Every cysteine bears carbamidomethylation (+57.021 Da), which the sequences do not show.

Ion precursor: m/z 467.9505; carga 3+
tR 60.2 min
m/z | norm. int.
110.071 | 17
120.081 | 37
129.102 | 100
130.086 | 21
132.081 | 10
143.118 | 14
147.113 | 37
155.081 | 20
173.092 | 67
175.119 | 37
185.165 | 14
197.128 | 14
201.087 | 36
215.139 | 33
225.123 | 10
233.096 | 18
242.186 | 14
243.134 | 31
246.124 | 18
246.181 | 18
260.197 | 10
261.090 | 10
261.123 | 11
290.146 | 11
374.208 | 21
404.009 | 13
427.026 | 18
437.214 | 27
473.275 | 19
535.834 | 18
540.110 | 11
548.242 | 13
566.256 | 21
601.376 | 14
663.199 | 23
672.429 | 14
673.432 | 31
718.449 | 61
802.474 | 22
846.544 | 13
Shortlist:
1. AEIELKPYLVVK [90%]
Modifications: none
Elemental formula: C67H112N14O18
Matched intensity: 45%
Measured neutral mass: 1400.830 Da
Order taken from the database: A1-E2, I3-L5, P7-V10
Labelled peaks:
  147.11 y1
  246.18 y2
  718.45 y6
  846.54 y7
  601.38 y10 2+
  201.09 b2
  129.10 y1-H2O
  130.09 y1-NH3
  535.83 y9-H2O 2+
  173.09 a2
  374.21 internal-PYL
  473.28 internal-PYLV

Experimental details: The proteins had been digested by trypsin. Tandem mass spectra were obtained on Orbitrap Exploris 480 by means of HCD fragmentation.